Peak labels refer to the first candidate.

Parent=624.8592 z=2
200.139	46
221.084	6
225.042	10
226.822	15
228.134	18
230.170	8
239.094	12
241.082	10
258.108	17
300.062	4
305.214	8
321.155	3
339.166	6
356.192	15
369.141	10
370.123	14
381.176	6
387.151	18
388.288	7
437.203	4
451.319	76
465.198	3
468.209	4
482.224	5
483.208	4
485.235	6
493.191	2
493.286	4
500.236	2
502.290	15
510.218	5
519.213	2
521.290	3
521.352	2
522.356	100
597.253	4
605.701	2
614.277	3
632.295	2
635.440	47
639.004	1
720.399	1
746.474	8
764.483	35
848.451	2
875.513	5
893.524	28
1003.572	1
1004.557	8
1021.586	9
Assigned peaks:
mz,ion
451.319,y1
522.356,y2
635.440,y3
764.483,y4
893.524,y5
1021.586,y6
228.134,b2
356.192,b3
485.235,b4
614.277,b5
746.474,y4-H2O
875.513,y5-H2O
1003.572,y6-H2O
1004.557,y6-NH3
502.290,y6-H2O++
339.166,b3-NH3
468.209,b4-NH3
597.253,b5-NH3
200.139,a2
258.108,internal QE
369.141,internal QEE-H2O
387.151,internal QEE
500.236,internal IQEE
305.214,intact tag
Match: NIQEELAK[TMTpro] (99%)
Elemental formula: C48[13C]7H94N12[15N]2O18 | Monoisotopic mass: 1247.7046 Da | Share of listed intensity explained: 78% | Backbone bonds with an ion: 6 of 7 | Source protein: Elongation factor G 2 (fusA2, Q6MP77) | Residues: 684-691

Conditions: Peptides were generated by digestion with trypsin. Which instrument? Orbitrap Fusion Lumos.